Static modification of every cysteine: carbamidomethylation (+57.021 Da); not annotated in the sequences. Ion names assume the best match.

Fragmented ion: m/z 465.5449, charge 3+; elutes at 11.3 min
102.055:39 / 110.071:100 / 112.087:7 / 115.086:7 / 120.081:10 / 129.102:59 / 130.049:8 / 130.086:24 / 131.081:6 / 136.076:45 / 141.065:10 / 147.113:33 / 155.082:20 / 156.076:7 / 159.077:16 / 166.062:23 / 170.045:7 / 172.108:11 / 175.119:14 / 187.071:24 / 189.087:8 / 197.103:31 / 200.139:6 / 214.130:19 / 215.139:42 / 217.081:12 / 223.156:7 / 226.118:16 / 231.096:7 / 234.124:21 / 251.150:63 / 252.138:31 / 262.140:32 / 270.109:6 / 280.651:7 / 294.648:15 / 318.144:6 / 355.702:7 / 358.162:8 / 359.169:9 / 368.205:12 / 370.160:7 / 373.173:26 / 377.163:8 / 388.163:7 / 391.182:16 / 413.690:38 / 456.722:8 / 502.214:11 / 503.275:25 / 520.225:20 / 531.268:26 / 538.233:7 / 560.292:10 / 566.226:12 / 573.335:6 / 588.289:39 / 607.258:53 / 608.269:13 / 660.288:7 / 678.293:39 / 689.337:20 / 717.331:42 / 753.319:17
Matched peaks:
102.055 → imm. E
112.087 → imm. R-NH3
129.102 → y1-H2O
130.086 → y1-NH3
136.076 → imm. Y
147.113 → y1
197.103 → b2-NH3
214.130 → b2
262.140 → y2
294.648 → b6++
318.144 → int. PGY
359.169 → b7++
368.205 → b4
373.173 → y3-H2O
391.182 → y3
502.214 → y4-H2O
503.275 → a5
520.225 → y4
531.268 → b5
560.292 → a6
588.289 → b6
607.258 → y5
660.288 → y6-H2O
678.293 → y6
689.337 → a7
717.331 → b7
Candidates, best first:
  GRPGYGEASEEDK 99%
Elemental formula: C57H87N17O24 | Precursor error: +1.3 ppm | Matched intensity: 51% | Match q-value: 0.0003 | Measured neutral mass: 1393.613 Da | Stretches of unproven order: G1-R2, P3-G4

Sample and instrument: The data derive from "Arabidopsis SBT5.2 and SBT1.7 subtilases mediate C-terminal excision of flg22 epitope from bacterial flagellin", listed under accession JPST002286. The sample: organism: Arabidopsis thaliana; strain: Columbia; material: leaf apoplastic fluid; genotype: wild type; extract: Lys-C/trypsin digest. Cleaved with trypsin. The peptide ions were fragmented by HCD; the mass spectrometer was Q Exactive.